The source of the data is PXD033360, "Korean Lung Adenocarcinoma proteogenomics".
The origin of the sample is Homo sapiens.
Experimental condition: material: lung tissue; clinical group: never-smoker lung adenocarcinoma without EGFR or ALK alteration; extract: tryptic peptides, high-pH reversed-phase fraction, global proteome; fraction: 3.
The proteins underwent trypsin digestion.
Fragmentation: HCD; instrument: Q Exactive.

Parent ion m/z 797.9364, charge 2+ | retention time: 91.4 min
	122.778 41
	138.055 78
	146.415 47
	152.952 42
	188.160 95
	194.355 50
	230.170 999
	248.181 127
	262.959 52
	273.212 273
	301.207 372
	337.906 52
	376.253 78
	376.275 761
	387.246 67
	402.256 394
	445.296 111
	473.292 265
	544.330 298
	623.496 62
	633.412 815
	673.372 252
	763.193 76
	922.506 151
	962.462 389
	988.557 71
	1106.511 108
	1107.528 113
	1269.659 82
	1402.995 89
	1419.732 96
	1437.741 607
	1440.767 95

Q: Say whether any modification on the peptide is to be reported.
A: Yes, the peptide carries a TMT 6/10/11-plex tag on the N-terminus and a TMT 6/10/11-plex tag on K12.

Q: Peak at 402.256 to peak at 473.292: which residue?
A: That is a gap of 71.036, so it matches alanine (A) (residue mass 71.037).

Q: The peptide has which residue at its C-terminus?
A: K (lysine).

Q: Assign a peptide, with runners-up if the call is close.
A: (tmt)-ATAAESSDGSIK(tmt)
Estimated confidence: 0.99

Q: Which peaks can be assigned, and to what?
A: 230.170 is intact tag, 273.212 is a1, 301.207 is b1, 376.275 is y1, 402.256 is b2, 445.296 is a3, 473.292 is b3, 544.330 is b4, 633.412 is y4, 673.372 is b5, 922.506 is y7, 962.462 is b8, 1106.511 is b10

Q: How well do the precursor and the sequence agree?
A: Theoretical m/z = 797.9381, thus error = -2.1 ppm.

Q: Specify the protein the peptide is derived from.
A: Kalirin (KALRN, O60229), residues 2387 to 2398.

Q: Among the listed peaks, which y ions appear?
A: y1, y4 and y7.

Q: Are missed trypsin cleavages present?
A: No missed cleavages.